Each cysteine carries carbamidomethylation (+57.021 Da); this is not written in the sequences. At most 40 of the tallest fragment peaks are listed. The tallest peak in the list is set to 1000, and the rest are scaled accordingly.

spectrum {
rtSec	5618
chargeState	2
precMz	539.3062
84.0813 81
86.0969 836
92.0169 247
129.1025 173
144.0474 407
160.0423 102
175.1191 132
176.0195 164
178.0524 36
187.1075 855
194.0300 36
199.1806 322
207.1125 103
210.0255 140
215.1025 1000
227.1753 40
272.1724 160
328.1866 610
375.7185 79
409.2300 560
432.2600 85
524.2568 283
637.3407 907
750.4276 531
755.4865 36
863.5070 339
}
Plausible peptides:
1. DVLIIDHPR, very high
Modifications: none; Molecular formula: C48H80N14O14; Precursor mass error: +0.0 ppm; Bond coverage: 7 of 8; Protein: Putative glucose-6-phosphate 1-epimerase (yeaD, Q88P33)
Labelled peaks: {"215.10": "b2+", "637.34": "y5+", "187.11": "a2+", "86.10": "immonium L/I", "328.19": "b3+", "409.23": "y3+", "750.43": "y6+", "863.51": "y7+", "199.18": "LI-CO internal", "524.26": "y4+", "272.17": "y2+", "175.12": "y1+", "432.26": "y7++", "375.72": "y6++", "227.18": "LI internal"}

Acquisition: Taxonomy: Pseudomonas putida KT2440. Sample conditions: strain: PaW85 (KT2440 isogenic); material: whole cells; genotype: wild type; medium: M9 glucose + casamino acids; time: mid-log phase. The digestion used trypsin. MS/MS acquired on LTQ Orbitrap XL.